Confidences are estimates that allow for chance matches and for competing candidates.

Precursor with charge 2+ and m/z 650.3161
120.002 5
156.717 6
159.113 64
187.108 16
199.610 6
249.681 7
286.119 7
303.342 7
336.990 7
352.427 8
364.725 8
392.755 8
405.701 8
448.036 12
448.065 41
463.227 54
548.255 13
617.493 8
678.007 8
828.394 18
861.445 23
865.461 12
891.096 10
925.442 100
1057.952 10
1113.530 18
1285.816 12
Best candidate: SVSTPFM[Oxidation]NTTAK, fairly confident
PTMs: oxidation on M7 | Calculated mass: 1298.6177 Da | Share of listed intensity explained: 59% | Bond coverage: 3 of 11 | Measured neutral mass: 1298.618 Da
Identified fragments: a2 at 159.113; b2 at 187.108; y8^2 at 463.227; y7 at 828.394; y8-CH4SO at 861.445; y8 at 925.442; y10 at 1113.530

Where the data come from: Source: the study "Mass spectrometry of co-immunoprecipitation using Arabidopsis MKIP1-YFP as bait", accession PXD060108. Sample source (organism): Arabidopsis thaliana. Experimental condition: strain: Col-0; extract: anti-YFP co-immunoprecipitate. Proteolysis: trypsin. Instrument | Q Exactive. Peaks come from MaxQuant's processed lists, in which most multiply charged fragments are given as 1+.